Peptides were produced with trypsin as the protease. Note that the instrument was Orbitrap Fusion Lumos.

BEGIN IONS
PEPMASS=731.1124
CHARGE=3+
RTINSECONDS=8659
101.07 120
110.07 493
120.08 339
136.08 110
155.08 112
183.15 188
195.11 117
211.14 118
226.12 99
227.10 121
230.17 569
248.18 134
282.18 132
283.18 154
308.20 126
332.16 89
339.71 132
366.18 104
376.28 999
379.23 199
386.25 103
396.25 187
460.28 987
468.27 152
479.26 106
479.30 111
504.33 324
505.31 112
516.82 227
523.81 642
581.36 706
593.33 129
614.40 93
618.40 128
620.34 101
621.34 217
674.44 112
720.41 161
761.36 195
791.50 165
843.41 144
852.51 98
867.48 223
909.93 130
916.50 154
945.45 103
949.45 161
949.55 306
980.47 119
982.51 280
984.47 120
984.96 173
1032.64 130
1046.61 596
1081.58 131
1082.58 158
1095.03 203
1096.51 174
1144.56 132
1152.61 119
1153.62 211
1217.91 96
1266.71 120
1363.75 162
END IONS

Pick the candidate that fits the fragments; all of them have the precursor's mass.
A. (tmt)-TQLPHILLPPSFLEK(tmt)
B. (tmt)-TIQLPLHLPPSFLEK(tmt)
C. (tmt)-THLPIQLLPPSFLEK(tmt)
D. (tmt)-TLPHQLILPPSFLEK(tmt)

C fits best. Series b and y, matched ions: 10 for A, 9 for B, 15 for C and 11 for D.

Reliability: secure
Fragment ions:
ion	m/z
y1	376.28
b6(2+)	460.28
b3	581.36
y7(2+)	523.81
y7	1046.61
tag ion	230.17
immonium H	110.07
immonium F	120.08
y6	949.55
b7(2+)	516.82
int LP-28	183.15
b5(2+)	396.25
b5	791.50
b2	468.27
b3-18(2+)	282.18
b4(2+)	339.71
b7	1032.64
y3	618.40
int LPP	308.20
immonium Q	101.07
int LP	211.14
int PP	195.11
y2	505.31
y5	852.51
int PSF	332.16